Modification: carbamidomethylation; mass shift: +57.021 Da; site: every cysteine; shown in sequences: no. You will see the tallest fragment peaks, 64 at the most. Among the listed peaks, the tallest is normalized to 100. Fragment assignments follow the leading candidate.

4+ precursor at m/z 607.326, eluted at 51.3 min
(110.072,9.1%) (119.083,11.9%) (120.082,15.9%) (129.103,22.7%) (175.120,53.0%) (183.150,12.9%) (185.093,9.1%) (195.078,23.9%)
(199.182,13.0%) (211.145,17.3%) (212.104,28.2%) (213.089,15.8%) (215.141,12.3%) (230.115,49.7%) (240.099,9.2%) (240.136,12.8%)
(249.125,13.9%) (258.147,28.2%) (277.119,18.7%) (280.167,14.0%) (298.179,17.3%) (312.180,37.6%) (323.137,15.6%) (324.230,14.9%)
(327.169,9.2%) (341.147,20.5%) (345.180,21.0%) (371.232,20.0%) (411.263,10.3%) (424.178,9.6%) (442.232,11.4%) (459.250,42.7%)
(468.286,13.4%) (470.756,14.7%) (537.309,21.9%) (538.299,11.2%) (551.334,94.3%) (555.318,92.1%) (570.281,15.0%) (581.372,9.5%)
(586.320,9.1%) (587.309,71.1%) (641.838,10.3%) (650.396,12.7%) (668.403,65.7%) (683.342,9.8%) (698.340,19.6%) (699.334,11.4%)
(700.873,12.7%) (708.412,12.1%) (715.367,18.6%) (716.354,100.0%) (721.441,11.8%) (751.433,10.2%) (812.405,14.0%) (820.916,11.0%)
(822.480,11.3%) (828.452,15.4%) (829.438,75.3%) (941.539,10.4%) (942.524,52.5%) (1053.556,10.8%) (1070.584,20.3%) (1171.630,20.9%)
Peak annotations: 110.072 is imm. H, 120.082 is imm. F, 175.120 is y1, 183.150 is internal-PL-CO, 185.093 is internal-SP, 211.145 is internal-PL, 212.104 is internal-TQ-H2O, 215.141 is internal-LT, 230.115 is internal-TQ, 240.136 is b2-H2O, 258.147 is b2, 280.167 is internal-SPL-H2O, 298.179 is internal-SPL, 312.180 is y2, 324.230 is internal-PLL, 327.169 is b3-H2O, 345.180 is b3, 411.263 is internal-SPLL, 442.232 is b4, 459.250 is y3, 537.309 is b5-H2O, 555.318 is b5, 570.281 is y4-NH3, 586.320 is y9++, 587.309 is y4, 641.838 is y10-NH3++, 650.396 is b6-H2O, 668.403 is b6, 700.873 is y11++, 716.354 is y5, 751.433 is b7-H2O, 812.405 is y6-NH3, 820.916 is y13-NH3++, 829.438 is y6, 942.524 is y7, 1053.556 is y8-NH3, 1070.584 is y8, 1171.630 is y9
Putative peptide: KESPLLTQETQTQLLQ[+0.9840]QFHR (highly likely) / KESPLLTQETQTQ[+0.9840]LLQQFHR (less likely)
Calculated mass: 2425.2601 Da; Backbone bonds with an ion: 15 of 19; From protein: Matrix metalloproteinase-26 (MMP26, Q9NRE1); Position in protein: 44-63; Protein's organism: Homo sapiens; Order not fixed by the main ion series: K1-E2, T7-E9, T10-Q11

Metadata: In terms of species, the sample is from Homo sapiens. Peptides were produced with trypsin as the protease. Fragmentation used: HCD.